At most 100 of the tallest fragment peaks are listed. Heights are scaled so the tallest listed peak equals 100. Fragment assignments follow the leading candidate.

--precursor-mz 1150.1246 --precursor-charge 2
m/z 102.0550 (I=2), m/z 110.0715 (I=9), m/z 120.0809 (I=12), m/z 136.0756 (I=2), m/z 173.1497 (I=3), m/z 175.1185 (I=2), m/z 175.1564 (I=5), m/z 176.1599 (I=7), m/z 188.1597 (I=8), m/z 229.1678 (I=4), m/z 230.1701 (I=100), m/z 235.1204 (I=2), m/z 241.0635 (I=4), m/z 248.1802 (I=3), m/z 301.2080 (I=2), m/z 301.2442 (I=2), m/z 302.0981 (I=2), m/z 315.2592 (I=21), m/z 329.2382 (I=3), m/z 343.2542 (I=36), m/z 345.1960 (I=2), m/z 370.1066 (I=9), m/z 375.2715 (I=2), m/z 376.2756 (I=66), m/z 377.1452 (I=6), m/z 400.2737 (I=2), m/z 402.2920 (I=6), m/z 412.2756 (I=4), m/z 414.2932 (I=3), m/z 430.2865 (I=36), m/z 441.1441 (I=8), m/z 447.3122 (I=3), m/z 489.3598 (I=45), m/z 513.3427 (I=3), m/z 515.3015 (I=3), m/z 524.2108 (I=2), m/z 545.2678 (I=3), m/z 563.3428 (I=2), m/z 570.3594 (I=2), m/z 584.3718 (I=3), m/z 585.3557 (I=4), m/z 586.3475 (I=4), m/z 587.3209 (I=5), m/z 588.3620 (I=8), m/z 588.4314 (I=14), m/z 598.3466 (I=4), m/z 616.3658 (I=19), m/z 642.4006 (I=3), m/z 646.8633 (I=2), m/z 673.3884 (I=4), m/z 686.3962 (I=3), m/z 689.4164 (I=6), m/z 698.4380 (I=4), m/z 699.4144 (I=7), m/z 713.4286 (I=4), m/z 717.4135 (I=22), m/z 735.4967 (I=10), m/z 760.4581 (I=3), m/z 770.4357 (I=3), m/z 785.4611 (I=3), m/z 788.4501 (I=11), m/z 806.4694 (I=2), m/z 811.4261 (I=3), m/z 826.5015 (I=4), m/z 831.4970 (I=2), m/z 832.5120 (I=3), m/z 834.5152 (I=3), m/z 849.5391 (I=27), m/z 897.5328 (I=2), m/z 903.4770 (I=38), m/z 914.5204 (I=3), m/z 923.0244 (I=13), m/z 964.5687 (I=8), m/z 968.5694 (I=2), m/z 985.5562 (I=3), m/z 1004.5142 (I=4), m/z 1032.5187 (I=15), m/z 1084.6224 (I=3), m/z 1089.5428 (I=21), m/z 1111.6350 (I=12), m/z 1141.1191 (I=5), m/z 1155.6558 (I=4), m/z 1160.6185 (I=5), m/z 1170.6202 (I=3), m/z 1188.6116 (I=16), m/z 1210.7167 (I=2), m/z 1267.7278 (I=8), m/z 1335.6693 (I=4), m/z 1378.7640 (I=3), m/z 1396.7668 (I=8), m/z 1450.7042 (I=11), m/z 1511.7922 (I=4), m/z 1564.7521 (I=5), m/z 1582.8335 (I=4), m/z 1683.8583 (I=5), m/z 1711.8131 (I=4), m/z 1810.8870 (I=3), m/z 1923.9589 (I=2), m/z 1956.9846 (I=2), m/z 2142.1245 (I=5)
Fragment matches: 376.2756 y1+, 489.3598 y2+, 588.4314 y3+, 735.4967 y4+, 849.5391 y5+, 964.5687 y6+, 1111.6350 y7+, 1267.7278 y9+, 1396.7668 y10+, 1511.7922 y11+, 1582.8335 y12+, 1956.9846 y15+, 343.2542 b1+, 430.2865 b2+, 616.3658 b3+, 717.4135 b4+, 788.4501 b5+, 903.4770 b6+, 1032.5187 b7+, 1089.5428 b8+, 1188.6116 b9+, 1335.6693 b10+, 1450.7042 b11+, 1564.7521 b12+, 1711.8131 b13+, 1810.8870 b14+, 1923.9589 b15+, 832.5120 y5-NH3+, 1378.7640 y10-H2O+, 412.2756 b2-H2O+, 770.4357 b5-H2O+, 315.2592 a1+, 402.2920 a2+, 689.4164 a4+, 760.4581 a5+, 1160.6185 a9+, 1141.1191 parent-H2O++, 302.0981 int DEG, 377.1452 int FDN, 524.2108 int FDNF, 102.0550 Imm-E, 120.0809 Imm-F, 230.1701 tag ion
Top hit: [+229.1629]-LSWTADEGVFDNFVLK[+229.1629] [firm, 99%]
Monoisotopic mass: 2298.2302 Da; Precursor mass error: +1.9 ppm; Share of listed intensity explained: 74%; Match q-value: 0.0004; Protein: Tenascin (TNC, P24821); Position in protein: 1638-1653; Precursor neutral mass: 2298.235 Da; Residues whose order the peaks leave open: none

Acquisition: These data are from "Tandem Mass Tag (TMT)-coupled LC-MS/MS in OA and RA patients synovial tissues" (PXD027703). The sample is from Homo sapiens. Recorded for this sample: run type: fraction series; material: synovial tissue; mixed groups: rheumatoid arthritis pools and osteoarthritis pools; extract: high pH reversed-phase peptide fraction. Proteins were digested with trypsin. The instrument was Q Exactive, and the fragmentation method was HCD.